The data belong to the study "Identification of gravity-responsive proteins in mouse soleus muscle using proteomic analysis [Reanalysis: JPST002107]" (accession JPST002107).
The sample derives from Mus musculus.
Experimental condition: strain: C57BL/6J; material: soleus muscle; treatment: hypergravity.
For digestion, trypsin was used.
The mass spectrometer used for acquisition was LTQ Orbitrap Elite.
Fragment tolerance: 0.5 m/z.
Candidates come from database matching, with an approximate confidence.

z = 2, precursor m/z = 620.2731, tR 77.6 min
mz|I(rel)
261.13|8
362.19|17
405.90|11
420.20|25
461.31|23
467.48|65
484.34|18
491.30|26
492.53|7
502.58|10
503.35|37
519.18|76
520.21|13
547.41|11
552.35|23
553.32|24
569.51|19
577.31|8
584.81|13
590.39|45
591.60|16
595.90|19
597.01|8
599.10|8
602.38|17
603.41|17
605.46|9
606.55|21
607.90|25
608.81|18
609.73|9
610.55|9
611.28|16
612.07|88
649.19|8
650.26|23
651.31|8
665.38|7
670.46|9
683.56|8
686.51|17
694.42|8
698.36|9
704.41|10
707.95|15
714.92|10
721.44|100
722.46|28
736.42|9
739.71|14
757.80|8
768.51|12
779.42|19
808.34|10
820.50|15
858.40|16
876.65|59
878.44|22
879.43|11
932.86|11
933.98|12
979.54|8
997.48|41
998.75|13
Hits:
- C[Pyro-carbamidomethyl]EFVMEVTNK (prob. 0.75)
Fragment assignments:
y2 261.13
y3 362.19
b3 420.20
y4 461.31
y8^2+ 484.34
a4 491.30
b4 519.18
b4 isotope 520.21
y5 590.39
precursor-H2O^2+ 611.28
b5 650.26
b5 isotope 651.31
y6-NH3 704.41
y6 721.44
y6 isotope 722.46
b6 779.42
y7 820.50
b7 878.44
b7 isotope 879.43
b8 979.54